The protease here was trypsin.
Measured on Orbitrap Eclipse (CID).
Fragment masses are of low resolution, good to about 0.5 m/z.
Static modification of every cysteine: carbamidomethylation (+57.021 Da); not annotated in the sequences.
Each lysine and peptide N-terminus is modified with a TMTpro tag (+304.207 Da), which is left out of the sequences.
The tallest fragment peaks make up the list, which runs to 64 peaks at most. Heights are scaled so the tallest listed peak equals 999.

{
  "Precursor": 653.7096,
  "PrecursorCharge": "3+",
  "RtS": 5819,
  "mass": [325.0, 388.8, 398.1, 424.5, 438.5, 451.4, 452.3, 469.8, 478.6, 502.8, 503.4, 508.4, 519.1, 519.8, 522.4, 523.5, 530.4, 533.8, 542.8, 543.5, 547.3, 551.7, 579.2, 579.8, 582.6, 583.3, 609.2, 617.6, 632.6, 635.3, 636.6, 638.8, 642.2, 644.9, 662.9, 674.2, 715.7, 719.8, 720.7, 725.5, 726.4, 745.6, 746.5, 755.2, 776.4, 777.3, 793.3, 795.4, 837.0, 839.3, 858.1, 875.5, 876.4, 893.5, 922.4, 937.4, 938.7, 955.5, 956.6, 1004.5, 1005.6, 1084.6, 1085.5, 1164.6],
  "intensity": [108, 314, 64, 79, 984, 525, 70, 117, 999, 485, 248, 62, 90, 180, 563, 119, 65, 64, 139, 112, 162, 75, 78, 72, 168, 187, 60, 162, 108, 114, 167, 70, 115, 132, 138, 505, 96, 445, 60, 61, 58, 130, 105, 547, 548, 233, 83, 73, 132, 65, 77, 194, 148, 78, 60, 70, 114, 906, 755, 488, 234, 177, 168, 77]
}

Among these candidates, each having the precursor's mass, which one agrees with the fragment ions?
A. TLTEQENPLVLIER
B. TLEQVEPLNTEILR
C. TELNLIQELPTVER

Selected: B, TLEQVEPLNTEILR.

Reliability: almost certain
Fragment ions:
y4	530.4
y8	955.5
y8++	478.6
y9	1084.6
y9++	542.8
b4	776.4
b4++	388.8
b5	875.5
b6	1004.5
b6++	502.8
b10++	715.7
y9-H2O++	533.8
b6 13C	1005.6